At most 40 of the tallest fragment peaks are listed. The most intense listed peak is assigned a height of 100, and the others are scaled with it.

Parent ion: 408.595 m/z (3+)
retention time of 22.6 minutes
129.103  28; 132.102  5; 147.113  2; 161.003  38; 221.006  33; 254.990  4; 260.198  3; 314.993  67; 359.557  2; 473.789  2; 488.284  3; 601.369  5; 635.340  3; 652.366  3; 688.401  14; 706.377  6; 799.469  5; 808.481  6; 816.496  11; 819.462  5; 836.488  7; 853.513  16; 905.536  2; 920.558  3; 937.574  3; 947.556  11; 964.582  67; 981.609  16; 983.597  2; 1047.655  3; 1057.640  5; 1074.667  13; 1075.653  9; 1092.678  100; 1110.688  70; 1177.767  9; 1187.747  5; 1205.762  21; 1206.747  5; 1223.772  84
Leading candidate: RTHTRALKKL
P(correct): 90%
Molecular formula: C53H98N20O13; Protein match: NFATC2-interacting protein (NFATC2IP, Q8NCF5); Protein positions: 210-219; Observed mass: 1222.763 Da
Ions assigned:
132.102: y1
260.198: y2
473.789: b8-H2O++
635.340: b5-NH3
652.366: b5
706.377: b6-NH3
819.462: b7-NH3
836.488: b7
947.556: b8-NH3
964.582: b8
1074.667: b9-H2O
1075.653: b9-NH3
1092.678: b9
1223.772: parent

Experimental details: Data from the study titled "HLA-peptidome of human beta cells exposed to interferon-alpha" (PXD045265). The sample originates from Homo sapiens. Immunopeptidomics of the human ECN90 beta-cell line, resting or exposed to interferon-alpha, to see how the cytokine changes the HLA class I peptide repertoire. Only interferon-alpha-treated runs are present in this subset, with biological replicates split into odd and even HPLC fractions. Sample details: strain: ECN90 beta-cell line; material: pancreatic beta cells; treatment: interferon-alpha; fraction: even HPLC fractions pool. Proteolytic digestion was not part of the sample preparation. Analysis was carried out on Q Exactive HF.